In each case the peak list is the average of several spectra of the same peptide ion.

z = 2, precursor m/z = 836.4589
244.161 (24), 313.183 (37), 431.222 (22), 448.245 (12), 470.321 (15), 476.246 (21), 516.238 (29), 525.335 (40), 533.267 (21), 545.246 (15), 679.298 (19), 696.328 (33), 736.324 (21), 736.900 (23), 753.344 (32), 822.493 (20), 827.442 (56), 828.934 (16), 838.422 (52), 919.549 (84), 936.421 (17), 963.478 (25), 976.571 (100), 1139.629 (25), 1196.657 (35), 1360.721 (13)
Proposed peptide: QALYGYGPPSLPALPK - secure, 99%
Modifications: none | Molecular formula: C80H122N18O21 | Monoisotopic mass: 1670.9032 Da | Share of listed intensity explained: 78% | Order not shown by the fragments: Q1-A2, P9-L11, P12-L14, P15-K16
Fragment matches: {"244.161": "y2", "313.183": "b3", "448.245": "a4", "476.246": "b4", "516.238": "b5-17", "525.335": "y5", "533.267": "b5", "679.298": "b6-17", "696.328": "b6", "736.324": "b7-17", "736.900": "y14^2+", "753.344": "b7", "822.493": "y8", "827.442": "precursor-18^2+", "919.549": "y9", "976.571": "y10", "1139.629": "y11", "1196.657": "y12"}

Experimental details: The sample was sourced from Zea mays. Peptides were fragmented with CID.